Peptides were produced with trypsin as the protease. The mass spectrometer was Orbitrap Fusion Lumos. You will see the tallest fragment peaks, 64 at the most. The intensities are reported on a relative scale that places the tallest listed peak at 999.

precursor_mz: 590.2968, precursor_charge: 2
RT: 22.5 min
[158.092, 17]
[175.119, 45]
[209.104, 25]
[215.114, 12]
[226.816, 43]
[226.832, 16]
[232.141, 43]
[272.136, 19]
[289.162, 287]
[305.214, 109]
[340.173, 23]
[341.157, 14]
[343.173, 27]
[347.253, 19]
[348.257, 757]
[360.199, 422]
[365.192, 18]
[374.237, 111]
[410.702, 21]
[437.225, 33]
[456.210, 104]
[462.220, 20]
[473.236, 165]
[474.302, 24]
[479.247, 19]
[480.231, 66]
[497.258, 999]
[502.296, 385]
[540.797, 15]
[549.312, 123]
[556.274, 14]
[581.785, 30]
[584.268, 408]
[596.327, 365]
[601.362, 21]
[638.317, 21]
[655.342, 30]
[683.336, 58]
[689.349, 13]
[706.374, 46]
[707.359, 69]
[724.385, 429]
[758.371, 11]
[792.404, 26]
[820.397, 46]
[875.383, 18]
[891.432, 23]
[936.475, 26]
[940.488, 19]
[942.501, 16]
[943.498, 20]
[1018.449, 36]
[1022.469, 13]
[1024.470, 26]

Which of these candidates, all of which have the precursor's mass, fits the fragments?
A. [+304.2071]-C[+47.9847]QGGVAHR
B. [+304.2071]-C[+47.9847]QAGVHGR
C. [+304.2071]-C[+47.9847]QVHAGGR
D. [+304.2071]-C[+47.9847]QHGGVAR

Best fit: C
In terms of matched b and y ions, the counts are 5 for A, 6 for B, 13 for C and 5 for D.

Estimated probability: 0.90
Peak labels: 497.26 -> y5 | 724.39 -> y7 | 360.20 -> y4 | 584.27 -> b2 | 596.33 -> y6 | 289.16 -> y3 | 305.21 -> intact tag | 456.21 -> b1 | 707.36 -> y7-NH3 | 480.23 -> y5-NH3 | 683.34 -> b3 | 820.40 -> b4 | 175.12 -> y1 | 232.14 -> y2 | 581.79 -> prec-NH3^2+ | 655.34 -> a3 | 343.17 -> y4-NH3 | 792.40 -> a4 | 209.10 -> internal HA | 891.43 -> b5 | 410.70 -> b4^2+ | 272.14 -> y3-NH3 | 365.19 -> internal QVH | 158.09 -> y1-NH3 | 556.27 -> a2 | 215.11 -> y2-NH3